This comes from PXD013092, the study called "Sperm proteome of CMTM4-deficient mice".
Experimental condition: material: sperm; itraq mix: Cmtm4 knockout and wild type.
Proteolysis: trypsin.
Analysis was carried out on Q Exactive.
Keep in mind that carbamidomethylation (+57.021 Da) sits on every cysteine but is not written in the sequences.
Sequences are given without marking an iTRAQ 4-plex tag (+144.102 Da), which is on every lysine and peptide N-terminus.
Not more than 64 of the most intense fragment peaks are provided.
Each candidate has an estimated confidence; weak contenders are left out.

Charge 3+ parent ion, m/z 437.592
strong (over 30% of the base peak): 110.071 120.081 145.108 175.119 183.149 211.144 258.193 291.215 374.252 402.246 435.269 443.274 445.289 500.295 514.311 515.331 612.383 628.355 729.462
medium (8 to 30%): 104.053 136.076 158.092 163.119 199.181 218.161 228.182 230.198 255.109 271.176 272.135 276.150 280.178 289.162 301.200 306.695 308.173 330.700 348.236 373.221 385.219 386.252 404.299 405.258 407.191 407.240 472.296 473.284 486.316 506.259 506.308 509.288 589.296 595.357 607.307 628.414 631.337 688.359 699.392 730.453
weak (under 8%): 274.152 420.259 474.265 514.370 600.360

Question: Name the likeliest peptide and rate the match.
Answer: IQGANAPLINR - 99%

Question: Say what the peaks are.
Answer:
- cleaved tag, 145.108
- y1-NH3, 158.092
- y1, 175.119
- internal PL-CO, 183.149
- internal PL, 211.144
- a1, 230.198
- b1, 258.193
- y2-NH3, 272.135
- y2, 289.162
- y5^2+, 306.695
- y3-NH3, 385.219
- b2, 386.252
- y3, 402.246
- b3, 443.274
- a4, 486.316
- b4, 514.311
- y4, 515.331
- y5-NH3, 595.357
- a5, 600.360
- y5, 612.383
- b5, 628.355
- b6, 699.392